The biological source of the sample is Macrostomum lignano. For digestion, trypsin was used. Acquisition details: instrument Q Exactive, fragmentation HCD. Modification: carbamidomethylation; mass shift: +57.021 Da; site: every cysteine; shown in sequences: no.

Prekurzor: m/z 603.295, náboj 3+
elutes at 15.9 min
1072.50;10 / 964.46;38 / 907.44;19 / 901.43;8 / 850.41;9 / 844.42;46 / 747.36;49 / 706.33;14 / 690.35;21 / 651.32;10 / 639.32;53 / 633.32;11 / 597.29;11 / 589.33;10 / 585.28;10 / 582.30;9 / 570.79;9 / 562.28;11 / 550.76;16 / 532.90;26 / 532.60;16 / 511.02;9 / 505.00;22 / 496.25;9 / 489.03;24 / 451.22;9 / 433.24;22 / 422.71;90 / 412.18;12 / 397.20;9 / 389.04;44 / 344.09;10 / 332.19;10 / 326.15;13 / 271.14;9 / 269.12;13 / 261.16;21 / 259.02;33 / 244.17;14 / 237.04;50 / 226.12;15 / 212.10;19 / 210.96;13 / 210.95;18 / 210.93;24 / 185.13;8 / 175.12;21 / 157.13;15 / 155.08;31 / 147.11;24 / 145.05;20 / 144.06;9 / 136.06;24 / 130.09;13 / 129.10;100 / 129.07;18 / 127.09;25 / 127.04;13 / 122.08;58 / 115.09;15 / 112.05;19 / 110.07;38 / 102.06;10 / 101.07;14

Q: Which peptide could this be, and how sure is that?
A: KGPGGQGGPGGGGPGGAETANK - near certain, 99%

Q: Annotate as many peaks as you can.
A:
- Imm-Q, 101.07
- Imm-E, 102.06
- y1-H2O, 129.10
- y1-NH3, 130.09
- y1, 147.11
- internal GPG, 212.10
- y2, 261.16
- internal GPGG, 269.12
- internal PGGGG, 326.15
- y3, 332.19
- b10 2+, 397.20
- internal PGGAE, 412.18
- y9 2+, 422.71
- y4, 433.24
- y10 2+, 451.22
- b15-H2O 2+, 550.76
- y5, 562.28
- b7, 582.30
- y14 2+, 585.28
- prec-H2O 3+, 597.29
- y6, 633.32
- b8, 639.32
- y7, 690.35
- y17 2+, 706.33
- y8, 747.36
- y9, 844.42
- b11, 850.41
- y10, 901.43
- b12, 907.44
- b13, 964.46
- y13, 1072.50

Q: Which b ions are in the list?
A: b7, b8, b10, b11, b12 and b13.

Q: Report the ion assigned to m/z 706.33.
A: At m/z 706.33 the ion is y17 2+, which denotes the last 17 residues (QGGPGGGGPGGAETANK), charge 2+.